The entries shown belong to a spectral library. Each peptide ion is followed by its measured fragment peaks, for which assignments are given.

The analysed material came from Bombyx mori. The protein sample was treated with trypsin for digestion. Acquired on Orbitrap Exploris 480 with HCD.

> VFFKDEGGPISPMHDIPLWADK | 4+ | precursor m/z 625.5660
(173.1296 0.07) internal IS-CO
(175.1196 0.23)
(183.1498 0.47) internal PI-CO
(185.0930 0.08) internal SP
(199.1087 0.09)
(199.1814 0.13)
(201.1241 0.09) internal IS
(203.1024 0.12)
(211.1454 0.24) internal PI
(217.1365 0.14)
(219.1498 0.96) a2
(226.1190 0.14)
(227.1039 0.07)
(233.1658 0.08)
(244.1303 0.16) y2-H2O
(247.1443 0.28) b2
(253.0937 0.18) internal HD
(261.1580 0.08)
(262.1404 0.42) y2
(267.1495 0.26) internal FF-CO
(276.1718 0.23) internal FK
(294.1827 0.06)
(295.1447 0.06) internal FF
(297.1565 0.08)
(298.1785 0.10) internal PIS
(333.1777 0.43) y3
(359.1214 0.07) internal DEGG
(366.1754 0.10) internal HDI
(389.6822 0.12)
(391.1963 0.11) internal FKD
(397.2242 0.10) internal PLW
(442.2804 0.19)
(468.2592 0.08) internal PLWA
(481.1865 0.20) internal PMHD
(487.2169 0.22)
(512.2621 0.24)
(512.7701 0.13)
(519.2576 0.40) y4
(538.2709 0.09) internal FFKD
(540.3143 0.08)
(547.7859 0.43) y9^2
(564.2905 0.14)
(566.2731 0.07)
(568.2151 0.15)
(583.2902 0.17) internal PLWAD
(584.2845 0.06)
(594.2717 0.16) internal PMHDI
(595.2833 0.06)
(616.8328 0.07)
(617.3009 0.08)
(632.3434 0.09) y5
(632.7894 0.07)
(634.2832 0.17)
(635.2964 0.07)
(653.3179 0.07) y11-NH3^2
(661.8355 0.33) y11^2
(663.3250 0.07)
(681.3055 0.16)
(696.3521 0.07) y12-H2O^2
(697.3536 0.07)
(702.6868 0.12) y19^3
(705.3495 0.39) y12^2
(706.3378 0.16)
(718.3823 0.11)
(729.3960 1.00) y6
(731.3797 0.07)
(762.3983 0.07)
(763.4125 0.08)
(766.3840 0.06) b6
(778.3609 0.08)
(781.3613 0.14)
(784.3948 0.06)
(794.4049 0.07)
(804.4123 0.07)
(808.4253 0.17)
(810.4191 0.12) y14^2
(811.4047 0.08)
(842.4797 0.26) y7
(844.4251 0.06)
(867.4442 0.13) y16^2
(880.4249 0.25) b8
(891.4320 0.13)
(902.5027 0.07)
(931.9571 0.08) y17^2
(932.4739 0.12)
(948.4493 0.10)
(957.5123 0.39) y8
(963.4916 0.06)
(981.4684 0.07)
(989.4713 0.20) y18^2
(1005.4907 0.07)
(1006.5268 0.12)
(1023.5480 0.10)
(1078.5197 0.07)
(1094.5647 0.30) y9
(1136.4863 0.09)
(1225.6052 0.09) y10
(1249.5549 0.07)
(1322.6605 0.27) y11
(1409.6969 0.12) y12
ID confidence: firm

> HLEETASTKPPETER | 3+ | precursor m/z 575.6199
(158.0929 0.07) y1-NH3
(171.0772 0.03)
(173.0925 0.04) internal TA
(175.1195 0.42) y1
(178.1347 0.02)
(181.0973 0.03)
(187.1443 0.03)
(201.1243 0.02)
(209.0922 0.06)
(212.1400 0.04) internal TK-H2O
(213.0880 0.03) internal ET-H2O
(215.1392 0.04)
(219.1498 0.27)
(223.1559 0.22) a2
(226.1196 0.07)
(229.1223 0.04)
(230.1508 0.10) internal TK
(231.0977 0.03) internal ET
(237.1353 0.02)
(243.1372 0.03)
(244.0931 0.03)
(244.1299 0.02)
(245.0774 0.03)
(246.1561 0.03)
(247.1441 0.10)
(251.1508 0.25) b2
(260.1967 0.06)
(261.1568 0.04)
(272.1715 0.03)
(276.1671 0.05)
(281.1617 0.04)
(298.1781 0.04)
(312.1640 0.02)
(316.1139 0.03)
(316.1560 0.15) y5^2
(330.1758 0.12)
(334.1766 0.03)
(341.1090 0.04)
(347.2046 0.18)
(358.1930 0.10)
(362.1821 0.06) b3-H2O
(364.6835 0.54) y6^2
(380.1925 0.05) b3
(383.1940 0.03)
(405.2108 0.06) y3
(428.7300 0.03) y7^2
(452.2318 0.03)
(481.2443 0.04) a4
(492.2405 0.03) y13^3
(509.2413 0.06) b4
(522.2670 0.02)
(524.7524 0.03)
(531.2900 0.04)
(534.2546 0.06) y4
(540.2780 0.03)
(541.2711 0.02)
(547.7809 0.03) b10^2
(549.2642 0.22)
(557.2991 0.07)
(558.2857 0.17) y10^2
(566.2700 0.06)
(567.2718 0.06)
(568.2645 0.03)
(592.2732 0.06) b5-H2O
(610.2844 0.07) b5
(614.2842 0.03) y5-NH3
(618.3217 0.04)
(631.3067 0.39) y5
(653.3271 0.02) a6
(662.3499 0.10)
(663.3203 0.10) b6-H2O
(668.3259 0.03)
(673.3386 0.03) y12^2
(681.3246 0.12) b6
(710.3477 0.03) y6-H2O
(711.3379 0.06)
(715.3759 0.20)
(728.3597 1.00) y6
(734.3490 0.07)
(737.8577 0.06) y13^2
(740.3640 0.02) a7
(747.3540 0.04)
(750.3448 0.09) b7-H2O
(768.3521 0.06) b7
(791.3840 0.02)
(794.3978 0.05) y14^2
(816.4192 0.03)
(833.3788 0.06)
(851.3947 0.09) b8-H2O
(856.4554 0.06) y7
(857.4484 0.03)
(859.4099 0.04)
(868.4369 0.03)
(869.4047 0.06) b8
(903.4561 0.27)
(906.4280 0.03)
(910.4152 0.12)
(957.4920 0.05) y8
(997.4937 0.03) b9
(1044.5280 0.05) y9
ID confidence: firm

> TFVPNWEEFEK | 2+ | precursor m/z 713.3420
(155.0824 0.05)
(155.1182 0.07)
(157.1343 0.05)
(159.0921 0.26) W immonium
(169.1342 0.32)
(171.1135 0.04)
(171.1499 0.07)
(173.1290 0.98)
(175.1194 0.18)
(183.1145 0.05)
(183.1496 0.11)
(185.1657 0.07)
(197.1293 0.31)
(199.1089 0.07)
(199.1450 0.11)
(199.1805 0.05)
(200.1428 0.05)
(201.1241 0.64)
(211.1451 0.10)
(212.1039 0.17)
(213.1606 0.09)
(215.1390 0.05)
(216.0990 0.06)
(218.1506 0.13)
(221.1292 1.00) a2
(226.1198 0.06)
(227.1060 0.09)
(229.1195 0.15)
(232.1414 0.07)
(245.0767 0.08)
(249.1244 0.77) b2
(254.1503 0.06)
(257.1501 0.10)
(258.1444 0.06) y2-H2O
(260.1971 0.05)
(280.1665 0.08)
(284.1612 0.05)
(285.1464 0.10)
(298.1773 0.23)
(298.2141 0.05)
(314.2097 0.06)
(331.2366 0.05)
(342.1307 0.06)
(354.1596 0.05)
(358.1644 0.06)
(398.1864 0.06) internal PNW
(399.1856 0.08)
(410.1732 0.05)
(429.2414 0.05)
(477.2341 0.06)
(519.2560 0.09)
(527.2258 0.09) internal PNWE
(539.7486 0.11) y8^2
(542.3345 0.08)
(552.2701 0.09) y4
(590.3171 0.06)
(641.8652 0.14)
(642.3663 0.18)
(650.2958 0.08)
(652.2864 0.04)
(656.2681 0.08) internal PNWEE
(661.3577 0.07)
(669.3677 0.06)
(681.3136 0.07) y5
(692.3878 0.12)
(692.8886 0.14)
(718.3962 0.05)
(721.3307 0.12)
(751.3690 0.04)
(752.4809 0.05)
(763.4232 0.05)
(790.4536 0.09)
(790.9497 0.14)
(824.4158 0.05)
(834.4167 0.06)
(835.4227 0.07)
(842.4715 0.05)
(846.4614 0.04)
(864.4543 0.08)
(867.3906 0.11) y6
(881.4428 0.10)
(927.5854 0.12)
(929.5102 0.07)
(932.3781 0.04)
(953.5247 0.04)
(981.4333 0.10) y7
(1025.4814 0.05)
(1028.5212 0.07)
(1053.4733 0.10)
(1066.5682 0.04)
(1078.4869 0.43) y8
(1120.5833 0.05)
(1142.5643 0.08)
(1171.5785 0.04)
(1177.5626 0.06) y9
(1186.6570 0.09)
(1282.7186 0.37)
(1283.7216 0.42)
(1383.7712 0.12)
(1384.7726 0.15)
ID confidence: firm

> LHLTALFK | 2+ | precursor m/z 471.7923
(101.0715 0.05)
(102.0551 0.08)
(104.0531 0.07)
(110.0716 1.00) H immonium
(114.0916 0.95)
(120.0811 0.86) F immonium
(128.1073 0.26)
(129.1025 0.74) y1-H2O
(130.0658 0.05)
(130.0866 0.46) y1-NH3
(131.1181 0.14)
(136.0760 0.30)
(138.0667 0.06)
(141.1029 0.06)
(143.1183 0.31)
(147.1132 0.71) y1
(155.1179 0.08)
(156.0770 0.06)
(157.1339 0.07)
(158.0928 0.10)
(159.0928 0.08)
(166.0616 0.40)
(169.1341 0.12)
(171.1133 0.07)
(173.0925 0.05)
(173.1288 0.05)
(175.1195 0.38)
(178.0540 0.06)
(178.1346 0.12)
(183.1136 0.12)
(185.1294 0.08)
(185.1650 0.05)
(197.1288 0.13)
(199.1809 0.09)
(200.1398 0.27)
(201.1236 0.07)
(204.1349 0.05)
(209.1654 0.05)
(211.1082 0.07)
(223.1559 0.36) a2
(225.0689 0.06)
(225.1243 0.07)
(227.1018 0.05)
(227.1760 0.50)
(228.1353 0.11)
(234.1243 0.32)
(242.1501 0.16)
(244.1676 0.17)
(251.1509 0.93) b2
(259.1443 0.05)
(260.1974 0.05)
(261.1599 0.06)
(262.1523 0.05)
(268.1664 0.19) internal LTA-H2O
(271.1765 0.11)
(276.1706 0.09) y2-H2O
(286.1782 0.14) internal LTA
(294.1819 0.43) y2
(301.1309 0.05)
(319.1408 0.43)
(342.2150 0.05)
(359.2049 0.37)
(364.1660 0.08)
(364.2386 0.21) b3
(371.2728 0.06)
(399.2699 0.06)
(406.2525 0.08)
(407.2678 0.09) y3
(415.2514 0.59) y7^2
(423.2390 0.10) internal HLTA
(424.2544 0.05)
(454.2801 0.10)
(455.2722 0.06)
(458.1694 0.05)
(464.2293 0.18)
(478.3042 0.09) y4
(480.2202 0.07)
(489.3040 0.08)
(490.2130 0.05)
(508.2231 0.12)
(508.3302 0.06)
(518.3108 0.11) b5-H2O
(521.3074 0.07)
(536.3212 0.27) b5
(545.2363 0.23)
(579.3514 0.24) y5
(602.3940 0.08)
(629.3231 0.07)
(632.2697 0.05)
(649.4058 0.09) b6
(671.2805 0.11)
(683.3940 0.08)
(689.2906 0.28)
(692.4366 0.46) y6
(701.4589 0.14)
(715.4421 0.06)
(717.4387 0.08)
(802.3732 0.11)
(812.4874 0.05)
(829.5035 0.07) y7
ID confidence: firm

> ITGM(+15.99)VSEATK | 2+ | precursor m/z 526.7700
(110.0716 0.30)
(112.0871 0.08)
(115.0868 0.06)
(116.0710 0.06)
(120.0811 0.10)
(128.1074 0.19)
(129.1025 0.53) y1-H2O
(130.0660 0.05)
(130.0867 0.21) y1-NH3
(132.0813 0.05)
(133.0435 0.04)
(136.0761 0.20)
(141.1025 0.05)
(142.1229 0.12)
(147.1132 0.34) y1
(155.0822 0.05)
(158.0608 0.05)
(158.0928 0.10)
(159.0770 0.05)
(159.0927 0.20)
(170.0607 0.04)
(171.1140 0.05)
(175.1196 0.64)
(181.0612 0.07)
(185.0927 0.04)
(187.0723 0.04)
(187.1447 0.32) a2
(197.1290 0.04) b2-H2O
(199.1081 0.12)
(205.0654 0.04)
(213.0852 0.05)
(215.1395 0.16) b2
(226.1205 0.05)
(227.1038 0.14)
(240.0999 0.06)
(248.1609 0.09) y2
(253.1662 0.12)
(254.1497 0.05) b3-H2O
(258.1466 0.04)
(271.1779 0.09)
(272.1722 0.09)
(286.1512 0.04)
(296.1068 0.08)
(306.1139 0.05)
(319.2008 0.07) y3
(319.6663 0.08)
(328.1160 0.08)
(368.1766 0.05)
(377.2051 0.18)
(377.6966 0.05)
(387.7062 0.05)
(392.2368 0.06)
(395.6862 0.09)
(399.2092 0.10)
(405.1817 0.06)
(413.6953 0.19)
(426.2482 0.23)
(438.2290 0.07) y9-CH4SO^2
(448.2422 0.05) y4
(456.7561 0.06)
(470.2273 0.07) y9^2
(499.3071 0.07)
(508.2362 0.04)
(509.2664 0.14)
(510.2764 0.05)
(513.2546 0.16)
(517.7678 0.08) precursor-H2O^2
(520.2484 0.06)
(520.5819 0.06)
(535.2749 0.17) y5
(538.2891 0.09)
(583.2599 0.07)
(598.2599 0.07)
(600.2866 0.65)
(602.8121 0.06)
(634.3456 0.17) y6
(638.3277 0.18)
(652.2734 0.07)
(656.3533 0.07)
(658.3275 0.04)
(667.3351 0.06)
(681.3727 0.08)
(711.3206 0.14)
(712.3105 0.08)
(725.3537 0.05)
(729.3304 0.31)
(735.3424 0.11)
(736.3319 0.05)
(753.3557 1.00)
(774.4024 0.28) y8-CH4SO
(781.3813 0.05) y7
(782.3918 0.08)
(794.4429 0.07)
(808.3729 0.05)
(826.3828 0.20)
(838.3987 0.33) y8
(865.4832 0.07)
(866.4746 0.05)
(875.4498 0.18) y9-CH4SO
(939.4503 0.25) y9
ID confidence: firm